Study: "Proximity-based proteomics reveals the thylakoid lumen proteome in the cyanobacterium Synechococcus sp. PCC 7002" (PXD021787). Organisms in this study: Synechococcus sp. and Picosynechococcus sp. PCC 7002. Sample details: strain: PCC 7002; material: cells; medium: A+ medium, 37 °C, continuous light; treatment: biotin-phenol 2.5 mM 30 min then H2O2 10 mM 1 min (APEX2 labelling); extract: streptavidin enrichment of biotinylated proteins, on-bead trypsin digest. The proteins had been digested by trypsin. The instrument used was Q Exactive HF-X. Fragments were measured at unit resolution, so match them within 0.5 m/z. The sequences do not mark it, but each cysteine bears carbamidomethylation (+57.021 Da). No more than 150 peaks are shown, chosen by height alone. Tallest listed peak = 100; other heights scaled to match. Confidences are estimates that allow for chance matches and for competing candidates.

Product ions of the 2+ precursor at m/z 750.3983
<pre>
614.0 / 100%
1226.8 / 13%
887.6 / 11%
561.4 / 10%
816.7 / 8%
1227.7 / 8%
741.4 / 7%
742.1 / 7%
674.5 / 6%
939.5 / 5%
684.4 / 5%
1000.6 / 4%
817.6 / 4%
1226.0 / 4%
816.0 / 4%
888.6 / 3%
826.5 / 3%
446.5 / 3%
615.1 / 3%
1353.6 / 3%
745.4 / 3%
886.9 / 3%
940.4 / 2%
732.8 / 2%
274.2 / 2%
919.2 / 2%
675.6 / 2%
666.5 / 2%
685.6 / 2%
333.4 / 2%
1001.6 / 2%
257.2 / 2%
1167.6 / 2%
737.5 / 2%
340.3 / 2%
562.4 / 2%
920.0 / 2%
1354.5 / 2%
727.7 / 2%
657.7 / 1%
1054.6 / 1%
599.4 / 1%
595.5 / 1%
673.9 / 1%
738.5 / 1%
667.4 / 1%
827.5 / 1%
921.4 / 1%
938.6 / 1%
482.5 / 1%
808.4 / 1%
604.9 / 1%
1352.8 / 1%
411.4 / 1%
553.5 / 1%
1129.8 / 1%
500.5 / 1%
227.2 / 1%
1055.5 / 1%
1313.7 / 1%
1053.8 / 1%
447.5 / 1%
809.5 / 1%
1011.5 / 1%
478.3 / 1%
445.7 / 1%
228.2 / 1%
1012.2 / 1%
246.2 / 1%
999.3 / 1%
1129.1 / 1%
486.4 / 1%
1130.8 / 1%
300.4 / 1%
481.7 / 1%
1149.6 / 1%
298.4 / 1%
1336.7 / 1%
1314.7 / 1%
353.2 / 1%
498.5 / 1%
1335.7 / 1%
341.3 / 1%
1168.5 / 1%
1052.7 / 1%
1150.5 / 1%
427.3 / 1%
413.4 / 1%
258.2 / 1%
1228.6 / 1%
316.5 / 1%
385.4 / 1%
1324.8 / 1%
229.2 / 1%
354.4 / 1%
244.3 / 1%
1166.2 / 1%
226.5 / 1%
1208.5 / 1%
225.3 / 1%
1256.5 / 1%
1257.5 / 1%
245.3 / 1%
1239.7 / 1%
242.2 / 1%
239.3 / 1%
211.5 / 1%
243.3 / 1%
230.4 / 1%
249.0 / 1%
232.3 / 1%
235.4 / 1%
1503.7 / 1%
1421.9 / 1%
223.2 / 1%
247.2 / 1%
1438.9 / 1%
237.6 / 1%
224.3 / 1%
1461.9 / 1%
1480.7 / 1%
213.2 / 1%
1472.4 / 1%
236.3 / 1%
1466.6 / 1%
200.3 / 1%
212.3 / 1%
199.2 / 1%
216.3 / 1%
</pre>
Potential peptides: {"WSPELAAALDLWK": "99%"}
Mods: none
Elemental formula: C72H106N16O19
Share of listed intensity explained: 75%
Bonds covered: 10 of 12
Residues whose order the peaks leave open: W1-S2, P3-E4
Explained peaks:
614.0 → y11²⁺
1226.8 → y11
887.6 → y8
561.4 → y4
816.7 → y7
1227.7 → y11 M+1
741.4 → prec-H2O²⁺
674.5 → y5
939.5 → b9
684.4 → b6
1000.6 → y9
817.6 → y7 M+1
888.6 → y8 M+1
826.5 → b8
446.5 → y3
1353.6 → b12
745.4 → y6
940.4 → b9 M+1
274.2 → b2
675.6 → y5 M+1
666.5 → b6-H2O
685.6 → b6 M+1
333.4 → y2
1001.6 → y9 M+1
562.4 → y4 M+1
1354.5 → b12 M+1
827.5 → b8 M+1
447.5 → y3 M+1